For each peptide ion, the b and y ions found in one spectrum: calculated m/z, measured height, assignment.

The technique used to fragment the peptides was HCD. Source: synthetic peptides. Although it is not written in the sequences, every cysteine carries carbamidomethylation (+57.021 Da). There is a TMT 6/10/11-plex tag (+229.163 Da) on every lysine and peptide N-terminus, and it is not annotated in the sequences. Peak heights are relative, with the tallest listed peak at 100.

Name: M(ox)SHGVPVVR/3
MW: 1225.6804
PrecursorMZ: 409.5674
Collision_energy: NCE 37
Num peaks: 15
175.119 55 y1
235.658 13 y4(2+)
274.187 12 y2
301.152 30 b3(2+)
329.663 20 b4(2+)
373.256 15 y3
377.206 6 b1
379.197 3 b5(2+)
382.232 4 y7(2+)
464.238 8 b2
470.309 100 y4
569.377 6 y5
601.297 3 b3
626.398 22 y6
658.318 5 b4

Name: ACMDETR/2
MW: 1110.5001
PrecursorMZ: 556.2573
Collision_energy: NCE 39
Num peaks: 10
175.119 46 y1
276.167 100 y2
301.207 14 b1
326.142 2 y5(2+)
405.209 46 y3
520.236 4 y4
592.278 2 b3
651.277 5 y5
707.305 6 b4
836.348 3 b5

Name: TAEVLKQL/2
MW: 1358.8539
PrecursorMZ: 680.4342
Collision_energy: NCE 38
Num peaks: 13
132.102 6 y1
331.218 59 b1
402.255 34 b2
531.298 100 b3
550.858 85 b6(2+)
614.887 65 b7(2+)
617.418 58 y3
630.366 89 b4
730.502 44 y4
743.450 59 b5
829.571 27 y5
958.613 19 y6
1029.651 29 y7

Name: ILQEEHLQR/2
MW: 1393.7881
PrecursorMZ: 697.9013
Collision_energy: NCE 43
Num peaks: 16
175.119 100 y1
303.178 16 y2
343.254 83 b1
416.262 12 y3
456.338 54 b2
490.274 31 b6(2+)
553.320 59 y4
584.397 47 b3
682.363 23 y5
713.440 68 b4
811.406 14 y6
842.482 98 b5
939.464 14 y7
979.541 15 b6
1052.548 31 y8
1220.684 12 b8

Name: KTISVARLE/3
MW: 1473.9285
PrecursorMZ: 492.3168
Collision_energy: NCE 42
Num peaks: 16
148.060 22 y1
261.145 20 y2
294.218 23 b1(2+)
344.742 33 b2(2+)
401.284 50 b3(2+)
417.246 6 y3
444.800 100 b4(2+)
488.283 10 y4
494.334 44 b5(2+)
529.852 39 b6(2+)
587.351 6 y5
674.383 28 y6
688.476 4 b2
787.467 10 y7
801.560 3 b3
888.515 16 y8

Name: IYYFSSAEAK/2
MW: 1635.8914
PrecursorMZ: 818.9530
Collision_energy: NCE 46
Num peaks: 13
343.254 100 b1
376.276 27 y1
447.313 22 y2
506.318 58 b2
576.355 8 y3
647.393 6 y4
669.381 25 b3
734.425 4 y5
816.449 8 b4
821.457 5 y6
903.481 4 b5
968.525 2 y7
990.513 3 b6